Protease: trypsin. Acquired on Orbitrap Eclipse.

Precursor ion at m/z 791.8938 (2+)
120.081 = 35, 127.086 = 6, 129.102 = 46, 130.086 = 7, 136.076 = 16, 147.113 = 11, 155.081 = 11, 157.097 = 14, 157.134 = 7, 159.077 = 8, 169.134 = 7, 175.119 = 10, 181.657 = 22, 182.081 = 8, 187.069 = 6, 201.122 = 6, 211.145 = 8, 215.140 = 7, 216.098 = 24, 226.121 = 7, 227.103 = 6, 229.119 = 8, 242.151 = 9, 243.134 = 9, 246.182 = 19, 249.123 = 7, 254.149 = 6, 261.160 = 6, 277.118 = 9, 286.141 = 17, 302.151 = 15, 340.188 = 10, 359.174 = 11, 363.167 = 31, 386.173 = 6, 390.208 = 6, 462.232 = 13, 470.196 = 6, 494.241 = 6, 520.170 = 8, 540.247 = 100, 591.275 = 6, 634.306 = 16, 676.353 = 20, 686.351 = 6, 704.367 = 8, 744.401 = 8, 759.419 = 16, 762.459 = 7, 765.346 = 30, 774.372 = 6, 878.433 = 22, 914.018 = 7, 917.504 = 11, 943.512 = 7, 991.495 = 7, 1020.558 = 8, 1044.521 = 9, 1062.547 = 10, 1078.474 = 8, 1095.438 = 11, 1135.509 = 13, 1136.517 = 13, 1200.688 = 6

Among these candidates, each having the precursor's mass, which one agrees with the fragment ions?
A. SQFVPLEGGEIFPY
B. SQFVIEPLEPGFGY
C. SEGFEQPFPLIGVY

B, sequence SQFVIEPLEPGFGY. Matched b and y fragment ions: 4 for A, 7 for B and 1 for C.

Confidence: high
Ion assignments:
m/z 540.247: y5+
m/z 120.081: Imm-F
m/z 363.167: b3+
m/z 216.098: b2+
m/z 136.076: Imm-Y
m/z 302.151: internal PGF
m/z 462.232: b4+
m/z 359.174: internal PGFG
m/z 340.188: internal IEP
m/z 704.367: b6+
m/z 182.081: y1+
m/z 686.351: b6-H2O+
m/z 386.173: y3+